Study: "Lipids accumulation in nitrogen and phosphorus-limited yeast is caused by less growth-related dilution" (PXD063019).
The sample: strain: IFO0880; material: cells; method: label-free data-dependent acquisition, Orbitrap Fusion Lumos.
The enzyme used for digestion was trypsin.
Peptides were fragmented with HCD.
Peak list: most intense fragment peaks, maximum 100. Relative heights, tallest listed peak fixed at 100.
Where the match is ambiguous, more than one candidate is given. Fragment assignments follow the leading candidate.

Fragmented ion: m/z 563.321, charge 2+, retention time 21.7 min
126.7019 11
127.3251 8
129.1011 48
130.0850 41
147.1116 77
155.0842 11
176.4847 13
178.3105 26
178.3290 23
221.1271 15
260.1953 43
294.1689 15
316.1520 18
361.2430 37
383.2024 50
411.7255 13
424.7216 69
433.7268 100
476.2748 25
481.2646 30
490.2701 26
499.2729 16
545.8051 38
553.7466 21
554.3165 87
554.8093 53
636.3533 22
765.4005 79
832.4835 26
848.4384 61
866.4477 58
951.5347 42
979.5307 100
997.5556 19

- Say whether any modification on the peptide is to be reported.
  None.

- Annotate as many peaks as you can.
  * 129.1011 = y1-H2O+
* 130.0850 = y1-NH3+
* 147.1116 = y1+
* 260.1953 = y2+
* 294.1689 = b2+
* 316.1520 = int SVE
* 361.2430 = y3+
* 383.2024 = b7++
* 424.7216 = b8-H2O++
* 433.7268 = b8++
* 481.2646 = b9-H2O++
* 490.2701 = b9++
* 554.3165 = precursor-H2O++
* 554.8093 = precursor-NH3++
* 636.3533 = b6+
* 765.4005 = b7+
* 832.4835 = y8+
* 848.4384 = b8-H2O+
* 866.4477 = b8+
* 951.5347 = a9+
* 979.5307 = b9+

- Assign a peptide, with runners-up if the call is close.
  HRGVSVETLK
Probability: 98%
Also possible: none in contention

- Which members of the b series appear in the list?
  b2, b6, b7, b8 and b9.

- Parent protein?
  RHTO0S08e07074g1_1 (RHTO0S_08e07074g, A0A061B1P7, Rhodotorula toruloides), residues 786 to 795 (other genes whose proteins hold it: 2).